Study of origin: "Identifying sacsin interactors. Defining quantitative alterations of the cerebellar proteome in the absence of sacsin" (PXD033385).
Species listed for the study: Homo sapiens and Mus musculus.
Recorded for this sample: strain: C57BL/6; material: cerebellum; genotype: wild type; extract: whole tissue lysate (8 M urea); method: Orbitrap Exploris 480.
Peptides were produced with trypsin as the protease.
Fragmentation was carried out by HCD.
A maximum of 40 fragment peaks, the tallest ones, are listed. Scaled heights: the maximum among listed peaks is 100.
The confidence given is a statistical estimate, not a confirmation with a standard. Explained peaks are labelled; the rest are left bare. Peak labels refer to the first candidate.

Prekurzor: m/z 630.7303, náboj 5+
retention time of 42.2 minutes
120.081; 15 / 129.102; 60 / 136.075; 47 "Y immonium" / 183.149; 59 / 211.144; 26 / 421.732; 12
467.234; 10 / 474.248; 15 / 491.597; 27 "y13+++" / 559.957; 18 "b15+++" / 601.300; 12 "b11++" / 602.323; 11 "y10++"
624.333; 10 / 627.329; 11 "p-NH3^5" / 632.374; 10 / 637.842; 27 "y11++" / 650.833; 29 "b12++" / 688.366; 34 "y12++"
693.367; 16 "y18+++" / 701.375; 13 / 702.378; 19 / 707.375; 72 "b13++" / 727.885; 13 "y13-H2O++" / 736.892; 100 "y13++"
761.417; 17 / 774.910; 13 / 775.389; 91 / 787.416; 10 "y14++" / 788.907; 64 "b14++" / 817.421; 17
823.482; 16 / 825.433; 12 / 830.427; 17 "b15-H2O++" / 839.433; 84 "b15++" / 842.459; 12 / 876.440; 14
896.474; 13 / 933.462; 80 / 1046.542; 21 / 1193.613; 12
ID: GADRSTSQRIEVLYTPTAMIRPEPAHPR (fairly confident, 90%)
Chemical formula: C135H221N43O42S | Mass error: -1.5 ppm | Cleavages seen: 9 of 27 | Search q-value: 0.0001 | Species: Mus musculus | Neutral mass: 3148.615 Da